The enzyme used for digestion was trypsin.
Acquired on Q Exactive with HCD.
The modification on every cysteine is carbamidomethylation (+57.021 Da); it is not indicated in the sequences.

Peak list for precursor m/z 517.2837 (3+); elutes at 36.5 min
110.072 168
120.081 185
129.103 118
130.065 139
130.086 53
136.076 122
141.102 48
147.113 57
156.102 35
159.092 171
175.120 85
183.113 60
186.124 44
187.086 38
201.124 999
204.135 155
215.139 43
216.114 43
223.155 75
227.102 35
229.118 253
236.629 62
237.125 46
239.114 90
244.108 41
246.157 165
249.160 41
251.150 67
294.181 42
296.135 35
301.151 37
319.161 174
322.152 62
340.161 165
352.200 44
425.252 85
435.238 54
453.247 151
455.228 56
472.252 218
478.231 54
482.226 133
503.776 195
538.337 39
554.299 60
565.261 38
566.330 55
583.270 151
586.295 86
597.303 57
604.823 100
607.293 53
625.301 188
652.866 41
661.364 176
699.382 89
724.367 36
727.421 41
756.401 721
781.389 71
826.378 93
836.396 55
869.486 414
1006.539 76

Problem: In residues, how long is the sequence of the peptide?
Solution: A total of 14 residues.

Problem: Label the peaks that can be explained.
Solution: 175.120 = y1+, 246.157 = y2+, 472.252 = y4+, 236.629 = y4++, 586.295 = y5+, 699.382 = y6+, 756.401 = y7+, 869.486 = y8+, 1006.539 = y9+, 503.776 = y9++, 554.299 = y10++, 604.823 = y11++, 661.364 = y12++, 229.118 = b2+, 455.228 = y4-NH3+, 201.124 = a2+, 215.139 = internal-IT, 223.155 = internal-HI-CO, 227.102 = internal-PE, 239.114 = internal-TH, 251.150 = internal-HI, 322.152 = internal-TTH-H2O, 340.161 = internal-TTH, 352.200 = internal-THI, 453.247 = internal-ITTH, 110.072 = imm H

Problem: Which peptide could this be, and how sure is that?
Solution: {"DLITTHIGLNPEAR": "99%"}